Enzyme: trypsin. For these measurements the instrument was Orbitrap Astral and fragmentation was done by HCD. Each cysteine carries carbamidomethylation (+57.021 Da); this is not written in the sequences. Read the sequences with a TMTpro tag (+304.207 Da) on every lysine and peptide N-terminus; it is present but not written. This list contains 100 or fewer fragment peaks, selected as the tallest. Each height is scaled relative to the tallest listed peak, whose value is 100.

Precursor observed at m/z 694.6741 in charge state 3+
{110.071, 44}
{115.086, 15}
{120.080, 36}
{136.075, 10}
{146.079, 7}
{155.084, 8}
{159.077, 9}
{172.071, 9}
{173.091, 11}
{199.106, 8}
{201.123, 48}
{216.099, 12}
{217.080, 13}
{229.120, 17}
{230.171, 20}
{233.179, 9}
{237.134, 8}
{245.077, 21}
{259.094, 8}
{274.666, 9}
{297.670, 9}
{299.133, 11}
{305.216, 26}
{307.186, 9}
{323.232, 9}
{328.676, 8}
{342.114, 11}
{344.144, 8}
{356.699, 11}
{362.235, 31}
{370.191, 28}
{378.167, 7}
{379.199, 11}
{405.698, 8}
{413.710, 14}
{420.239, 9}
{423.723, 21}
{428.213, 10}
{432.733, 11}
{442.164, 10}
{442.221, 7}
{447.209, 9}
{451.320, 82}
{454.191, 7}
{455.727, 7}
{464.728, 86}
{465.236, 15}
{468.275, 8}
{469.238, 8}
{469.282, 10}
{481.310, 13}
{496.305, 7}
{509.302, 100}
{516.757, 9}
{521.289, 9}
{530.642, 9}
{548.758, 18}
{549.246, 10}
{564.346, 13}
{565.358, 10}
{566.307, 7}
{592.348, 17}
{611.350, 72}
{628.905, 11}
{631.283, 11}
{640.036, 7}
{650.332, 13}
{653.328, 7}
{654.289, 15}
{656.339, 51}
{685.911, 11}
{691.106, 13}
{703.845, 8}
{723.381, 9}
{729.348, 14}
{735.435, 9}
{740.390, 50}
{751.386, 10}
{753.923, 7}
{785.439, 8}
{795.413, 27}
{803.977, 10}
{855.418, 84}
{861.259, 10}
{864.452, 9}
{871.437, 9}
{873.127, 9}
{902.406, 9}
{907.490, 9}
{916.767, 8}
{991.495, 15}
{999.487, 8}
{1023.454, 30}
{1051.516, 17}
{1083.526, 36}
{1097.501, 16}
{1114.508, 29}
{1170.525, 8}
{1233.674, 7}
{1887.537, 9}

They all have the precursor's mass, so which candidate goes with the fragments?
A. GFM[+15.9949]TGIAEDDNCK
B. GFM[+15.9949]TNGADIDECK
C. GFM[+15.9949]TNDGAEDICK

Best fit: B
Matching the b and y ions to the spectrum gives 5 for A, 12 for B and 8 for C.

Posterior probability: 99%
Assigned peaks: {"120.080": "F immonium", "305.216": "whole tag", "344.144": "int DID", "362.235": "b1", "428.213": "y4++", "451.320": "y1", "481.310": "a2", "509.302": "b2", "611.350": "y2", "656.339": "b3", "740.390": "y3", "855.418": "y4", "864.452": "b6-CH4SO", "871.437": "b5", "999.487": "b7", "1083.526": "y6", "1114.508": "b8"}